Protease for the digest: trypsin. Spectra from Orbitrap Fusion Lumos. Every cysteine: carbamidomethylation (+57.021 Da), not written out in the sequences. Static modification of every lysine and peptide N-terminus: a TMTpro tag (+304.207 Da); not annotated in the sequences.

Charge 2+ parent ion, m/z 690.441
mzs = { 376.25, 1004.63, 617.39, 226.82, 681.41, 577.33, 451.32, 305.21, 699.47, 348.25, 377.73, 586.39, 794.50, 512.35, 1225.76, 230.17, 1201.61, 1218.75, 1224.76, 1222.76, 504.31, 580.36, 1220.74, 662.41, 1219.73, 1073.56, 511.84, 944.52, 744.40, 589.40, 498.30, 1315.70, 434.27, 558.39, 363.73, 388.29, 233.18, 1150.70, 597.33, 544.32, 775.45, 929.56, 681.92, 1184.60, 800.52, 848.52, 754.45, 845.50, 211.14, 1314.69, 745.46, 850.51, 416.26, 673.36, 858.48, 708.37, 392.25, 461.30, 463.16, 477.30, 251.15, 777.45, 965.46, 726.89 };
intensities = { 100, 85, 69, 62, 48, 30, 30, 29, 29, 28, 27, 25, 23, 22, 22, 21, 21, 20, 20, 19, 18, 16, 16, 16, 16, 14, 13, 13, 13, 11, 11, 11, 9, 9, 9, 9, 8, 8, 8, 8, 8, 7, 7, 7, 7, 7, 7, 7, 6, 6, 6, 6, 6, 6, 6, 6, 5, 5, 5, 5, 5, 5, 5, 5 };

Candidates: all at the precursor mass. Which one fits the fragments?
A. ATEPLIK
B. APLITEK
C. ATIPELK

Selected: B, APLITEK.

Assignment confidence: very high, 98%
Explained peaks:
376.25 b1
1004.63 y6
681.41 y3
451.32 y1
305.21 intact tag
699.47 b4
348.25 a1
586.39 b3
794.50 y4
580.36 y2
558.39 a3
929.56 b6
681.92 prec-NH3++
800.52 b5
Apparently also in the isolation window: AAGLHLQESIAEQGALR (3+), giving y4 416.26, b3 504.31, y5 544.32, b4 617.39, y6 673.36, y7 744.40, b5 754.45, y9 944.52, y10 1073.56, y11 1201.61